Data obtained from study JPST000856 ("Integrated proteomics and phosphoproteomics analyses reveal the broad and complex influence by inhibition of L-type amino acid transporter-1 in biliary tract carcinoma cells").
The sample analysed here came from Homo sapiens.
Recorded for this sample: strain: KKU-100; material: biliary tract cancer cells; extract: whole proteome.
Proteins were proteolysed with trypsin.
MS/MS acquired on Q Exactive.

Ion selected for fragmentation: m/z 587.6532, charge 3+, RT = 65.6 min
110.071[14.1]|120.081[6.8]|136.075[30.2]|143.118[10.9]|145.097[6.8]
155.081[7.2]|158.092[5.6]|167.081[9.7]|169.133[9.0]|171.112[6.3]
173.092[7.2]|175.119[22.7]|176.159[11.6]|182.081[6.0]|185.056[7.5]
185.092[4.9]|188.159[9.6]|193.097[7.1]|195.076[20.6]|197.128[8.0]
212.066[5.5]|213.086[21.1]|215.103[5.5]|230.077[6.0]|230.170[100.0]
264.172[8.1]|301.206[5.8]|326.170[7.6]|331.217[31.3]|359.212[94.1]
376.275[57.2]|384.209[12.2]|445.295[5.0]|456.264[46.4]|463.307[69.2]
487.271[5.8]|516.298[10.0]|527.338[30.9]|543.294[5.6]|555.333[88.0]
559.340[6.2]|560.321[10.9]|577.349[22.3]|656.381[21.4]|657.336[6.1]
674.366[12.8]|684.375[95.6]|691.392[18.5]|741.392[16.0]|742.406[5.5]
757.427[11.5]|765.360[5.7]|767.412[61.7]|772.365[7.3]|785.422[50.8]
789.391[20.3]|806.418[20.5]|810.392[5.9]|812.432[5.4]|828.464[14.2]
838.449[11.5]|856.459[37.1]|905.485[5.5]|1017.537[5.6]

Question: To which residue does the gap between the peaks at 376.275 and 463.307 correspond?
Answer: With a residue mass of 87.032, serine (S) matches the gap of 87.032.

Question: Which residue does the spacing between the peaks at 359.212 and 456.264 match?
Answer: A difference of 97.052 is observed; it matches proline (P), residue mass 97.053.

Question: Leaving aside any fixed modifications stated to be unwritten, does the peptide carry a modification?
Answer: Yes, specifically a TMT 6/10/11-plex tag on the N-terminus and a TMT 6/10/11-plex tag on K12.

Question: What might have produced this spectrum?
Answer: [TMT6plex]-EPVETAVDNNSK[TMT6plex] - confident

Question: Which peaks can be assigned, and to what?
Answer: 376.275 is y1; 463.307 is y2; 577.349 is y3; 691.392 is y4; 806.418 is y5; 905.485 is y6; 359.212 is b1; 456.264 is b2; 555.333 is b3; 684.375 is b4; 785.422 is b5; 856.459 is b6; 445.295 is y2-H2O; 559.340 is y3-H2O; 560.321 is y3-NH3; 674.366 is y4-NH3; 789.391 is y5-NH3; 767.412 is b5-H2O; 838.449 is b6-H2O; 331.217 is a1; 527.338 is a3; 656.381 is a4; 757.427 is a5; 828.464 is a6; 143.118 is internal AV-CO; 145.097 is internal TA-CO; 155.081 is internal TA-H2O; 169.133 is internal PV-CO; 171.112 is internal AV; 173.092 is internal TA; 197.128 is internal PV; 215.103 is internal VD; 230.077 is internal DN; 326.170 is internal PVE; 230.170 is intact tag

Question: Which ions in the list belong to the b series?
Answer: b1, b2, b3, b4, b5 and b6.

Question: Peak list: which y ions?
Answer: y1, y2, y3, y4, y5 and y6.

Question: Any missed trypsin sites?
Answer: None were missed.